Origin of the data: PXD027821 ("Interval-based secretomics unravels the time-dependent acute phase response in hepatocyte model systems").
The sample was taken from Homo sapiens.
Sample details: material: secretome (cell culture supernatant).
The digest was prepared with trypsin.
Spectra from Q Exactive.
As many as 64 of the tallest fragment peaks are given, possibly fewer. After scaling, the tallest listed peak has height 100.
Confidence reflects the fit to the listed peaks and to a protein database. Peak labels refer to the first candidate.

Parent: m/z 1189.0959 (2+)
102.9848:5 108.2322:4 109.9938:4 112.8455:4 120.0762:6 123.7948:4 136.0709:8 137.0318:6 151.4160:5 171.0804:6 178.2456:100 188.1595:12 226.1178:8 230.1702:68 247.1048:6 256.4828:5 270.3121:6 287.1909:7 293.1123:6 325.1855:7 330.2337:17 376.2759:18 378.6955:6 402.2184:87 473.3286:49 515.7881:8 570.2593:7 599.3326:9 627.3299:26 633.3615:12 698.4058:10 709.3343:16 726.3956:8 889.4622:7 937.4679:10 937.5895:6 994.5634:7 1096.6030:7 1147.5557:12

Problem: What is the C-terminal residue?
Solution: That is lysine (K).

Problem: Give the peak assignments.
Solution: {"376.28": "y1", "473.33": "y2", "633.36": "y3", "287.19": "b1", "402.22": "b2", "627.33": "b4", "726.40": "b5", "889.46": "b6", "1147.56": "b8", "599.33": "a4", "698.41": "a5", "325.19": "int PQV", "230.17": "whole tag"}

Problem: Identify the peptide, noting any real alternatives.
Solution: (+229.16)-GDPQVYEELFSYSC(+57.02)PK(+229.16) 0.99

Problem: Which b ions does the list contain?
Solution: b1, b2, b4, b5, b6 and b8.

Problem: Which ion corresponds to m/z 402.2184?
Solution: The identity of the m/z 402.2184 peak is b2: the first 2 residues (GD), charge 1+.

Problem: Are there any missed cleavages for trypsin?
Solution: There are none.